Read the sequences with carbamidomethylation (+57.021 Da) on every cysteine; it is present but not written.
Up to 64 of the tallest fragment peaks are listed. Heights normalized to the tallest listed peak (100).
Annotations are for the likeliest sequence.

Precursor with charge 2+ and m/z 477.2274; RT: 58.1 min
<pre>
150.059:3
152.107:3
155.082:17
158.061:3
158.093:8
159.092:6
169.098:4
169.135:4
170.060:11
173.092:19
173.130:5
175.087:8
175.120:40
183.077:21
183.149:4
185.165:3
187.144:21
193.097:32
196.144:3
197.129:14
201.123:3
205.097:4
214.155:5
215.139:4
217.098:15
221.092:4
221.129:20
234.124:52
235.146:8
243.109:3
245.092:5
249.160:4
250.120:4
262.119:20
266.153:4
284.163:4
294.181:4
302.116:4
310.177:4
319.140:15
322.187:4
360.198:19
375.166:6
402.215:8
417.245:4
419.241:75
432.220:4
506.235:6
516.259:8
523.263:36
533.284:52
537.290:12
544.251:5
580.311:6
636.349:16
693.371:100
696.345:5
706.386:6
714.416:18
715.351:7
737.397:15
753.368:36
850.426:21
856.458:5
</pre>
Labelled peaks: 175.120 = y(1), 322.187 = y(2), 419.241 = y(3), 533.284 = y(4), 696.345 = y(5), 753.368 = y(6), 158.093 = y(1)-17, 402.215 = y(3)-17, 516.259 = y(4)-17, 183.077 = b(2)-18, 173.092 = a(2), 375.166 = internal YNP
Possible peptides: {"EAGYNPFR": "confident, 99%"}
Theoretical neutral mass: 952.4403 Da | Mass error: -0.0 ppm | Bonds covered: 6 of 7 | Protein: Uncharacterized protein (THAPSDRAFT_25744, B8CFP6) | Measured neutral mass: 952.440 Da | Order taken from the database: E1-A2

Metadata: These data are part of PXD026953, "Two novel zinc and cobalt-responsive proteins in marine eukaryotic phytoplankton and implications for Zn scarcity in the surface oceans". Sample conditions: organism: Thalassiosira pseudonana; strain: CCMP1335; material: whole cells; treatment: cobalt added (no zinc); time: log phase; medium: EDTA-buffered trace metal seawater medium. The sample was digested using trypsin. The mass spectrometer used for acquisition was Q Exactive.